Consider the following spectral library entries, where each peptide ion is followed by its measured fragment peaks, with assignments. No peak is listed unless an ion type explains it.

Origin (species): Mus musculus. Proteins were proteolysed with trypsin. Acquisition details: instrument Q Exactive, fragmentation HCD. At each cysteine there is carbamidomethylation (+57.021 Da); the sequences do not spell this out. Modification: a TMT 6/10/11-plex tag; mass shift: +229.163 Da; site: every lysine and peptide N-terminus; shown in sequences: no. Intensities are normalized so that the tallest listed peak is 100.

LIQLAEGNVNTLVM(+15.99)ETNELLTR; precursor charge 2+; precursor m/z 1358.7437
BEGIN PEAKS
* 112.087 | 2 (imm(R-NH3))
* 144.077 | 2 (GN-CO internal)
* 158.092 | 3 (y1-NH3+)
* 172.072 | 2 (GN internal)
* 175.119 | 14 (y1+)
* 198.088 | 1 (NT-H2O internal)
* 201.087 | 2 (AE internal)
* 216.098 | 3 (NT internal)
* 230.170 | 100 (whole tag)
* 242.150 | 4 (IQ internal)
* 244.093 | 2 (NE internal)
* 259.141 | 3 (y2-NH3+)
* 276.167 | 5 (y2+)
* 315.260 | 37 (a1+)
* 329.184 | 1 (NTL internal)
* 343.255 | 81 (b1+)
* 345.141 | 2 (ETN internal)
* 357.177 | 2 (NEL internal)
* 372.224 | 2 (y3-NH3+)
* 389.251 | 4 (y3+)
* 428.344 | 12 (a2+)
* 456.339 | 48 (b2+)
* 502.335 | 11 (y4+)
* 556.403 | 9 (a3+)
* 584.398 | 68 (b3+)
* 631.378 | 2 (y5+)
* 669.486 | 9 (a4+)
* 697.482 | 27 (b4+)
* 728.394 | 2 (y6-NH3+)
* 740.522 | 2 (a5+)
* 745.419 | 5 (y6+)
* 768.518 | 16 (b5+)
* 846.469 | 8 (y7+)
* 869.562 | 3 (a6+)
* 897.562 | 15 (b6+)
* 954.580 | 4 (b7+)
* 957.498 | 2 (y8-H2O+)
* 958.502 | 3 (y8-H2O+ iso1)
* 975.513 | 3 (y8+)
* 1040.632 | 2 (a8+)
* 1058.549 | 7 (y9-CH4SO+)
* 1068.625 | 8 (b8+)
* 1157.615 | 3 (y10-CH4SO+)
* 1167.698 | 3 (b9+)
* 1270.697 | 2 (y11-CH4SO+)
* 1281.741 | 2 (b10+)
* 1326.746 | 4 (p-CH4SO++)
* 1327.246 | 8 (p-CH4SO++ iso1)
* 1371.743 | 2 (y12-CH4SO+)
* 1485.796 | 2 (y13-CH4SO+)
* 1486.801 | 3 (y13-CH4SO+ iso1)
* 1755.928 | 3 (y16-CH4SO+)
* 1956.004 | 2 (y18-CH4SO+)
END PEAKS
Confidence: firm

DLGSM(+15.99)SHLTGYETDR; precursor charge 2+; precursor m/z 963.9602
BEGIN PEAKS
* 110.072 | 21 (imm(H))
* 112.087 | 6 (imm(R-NH3))
* 136.076 | 8 (imm(Y))
* 157.109 | 3 (y1-H2O+)
* 158.093 | 11 (y1-NH3+)
* 175.119 | 92 (y1+)
* 230.171 | 36 (whole tag)
* 251.151 | 3 (HL internal)
* 273.118 | 2 (y2-NH3+)
* 290.147 | 6 (y2+)
* 317.202 | 12 (a1+)
* 345.198 | 100 (b1+)
* 374.167 | 3 (y3-NH3+)
* 391.194 | 17 (y3+)
* 430.288 | 20 (a2+)
* 458.282 | 21 (b2+)
* 515.304 | 16 (b3+)
* 574.340 | 21 (a4+)
* 584.326 | 5 (b4-H2O+)
* 602.334 | 23 (b4+)
* 683.299 | 2 (y5+)
* 685.370 | 10 (b5-CH4SO+)
* 740.320 | 13 (y6+)
* 772.405 | 13 (b6-CH4SO+)
* 841.371 | 15 (y7+)
* 909.463 | 14 (b7-CH4SO+)
* 931.958 | 55 (p-CH4SO++)
* 932.460 | 79 (p-CH4SO++ iso1)
* 954.453 | 6 (y8+)
* 955.455 | 7 (y8+ iso1)
* 956.457 | 7 (y8+ iso2)
* 1022.546 | 6 (b8-CH4SO+)
* 1023.550 | 6 (b8-CH4SO+ iso1)
* 1091.515 | 7 (y9+)
* 1178.536 | 3 (y10+)
* 1518.721 | 6 (b12-H2O+)
* 1519.718 | 8 (b12-H2O+ iso1)
* 1688.790 | 5 (b14-CH4SO+)
* 1689.786 | 6 (b14-CH4SO+ iso1)
END PEAKS
Confidence: firm

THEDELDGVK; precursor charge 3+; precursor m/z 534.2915
BEGIN PEAKS
* 102.056 | 18 (imm(E))
* 110.072 | 7 (imm(H))
* 201.124 | 2 (LD-CO internal)
* 215.139 | 2 (EL-CO internal)
* 217.082 | 3 (ED-CO internal)
* 227.067 | 8 (ED-H2O internal)
* 229.118 | 2 (LD internal)
* 230.170 | 25 (whole tag)
* 234.642 | 14 (b2++)
* 243.134 | 2 (EL internal)
* 245.077 | 9 (ED internal)
* 299.163 | 19 (b3++)
* 303.224 | 4 (a1+)
* 331.218 | 12 (b1+)
* 347.672 | 8 (b4-H2O++)
* 356.677 | 100 (b4++)
* 359.249 | 2 (y1-NH3+)
* 376.276 | 54 (y1+)
* 412.193 | 9 (b5-H2O++)
* 421.199 | 26 (b5++)
* 440.282 | 6 (a2+)
* 450.267 | 5 (b2-H2O+)
* 468.277 | 34 (b2+)
* 475.345 | 8 (y2+)
* 477.740 | 2 (b6++)
* 532.367 | 39 (y3+)
* 569.325 | 2 (a3+)
* 597.319 | 8 (b3+)
* 629.384 | 3 (y4-H2O+)
* 647.393 | 16 (y4+)
* 712.347 | 14 (b4+)
* 760.479 | 2 (y5+)
* 813.394 | 2 (a5+)
* 841.390 | 9 (b5+)
END PEAKS
Confidence: firm

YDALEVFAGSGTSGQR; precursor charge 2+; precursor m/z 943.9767
BEGIN PEAKS
* 101.072 | 4 (imm(Q))
* 102.055 | 1 (imm(E))
* 112.087 | 2 (imm(R-NH3))
* 120.081 | 13 (imm(F))
* 136.076 | 5 (imm(Y))
* 145.061 | 2 (GS internal)
* 158.093 | 7 (y1-NH3+)
* 175.119 | 25 (y1+)
* 186.087 | 2 (GQ internal)
* 230.170 | 96 (whole tag)
* 286.152 | 2 (y2-NH3+)
* 343.172 | 4 (y3-NH3+)
* 365.239 | 15 (a1+)
* 393.233 | 21 (b1+)
* 430.205 | 2 (y4-NH3+)
* 447.232 | 5 (y4+)
* 508.261 | 100 (b2+)
* 551.302 | 8 (a3+)
* 579.297 | 37 (b3+)
* 605.299 | 4 (y6+)
* 664.387 | 9 (a4+)
* 692.334 | 2 (y7+)
* 692.382 | 22 (b4+)
* 732.328 | 4 (y8-NH3+)
* 749.352 | 9 (y8+)
* 793.427 | 6 (a5+)
* 820.389 | 10 (y9+)
* 821.426 | 39 (b5+)
* 920.493 | 23 (b6+)
* 934.969 | 5 (p-H2O++)
* 935.472 | 7 (p-NH3++)
* 967.459 | 18 (y10+)
* 1066.528 | 16 (y11+)
* 1138.595 | 5 (b8+)
* 1177.560 | 2 (y12-H2O+)
* 1195.573 | 10 (y12+)
* 1308.651 | 4 (y13+)
* 1309.657 | 4 (y13+ iso1)
* 1362.663 | 2 (y14-NH3+)
* 1379.692 | 14 (y14+)
* 1494.712 | 5 (y15+)
* 1495.721 | 8 (y15+ iso1)
END PEAKS
Confidence: firm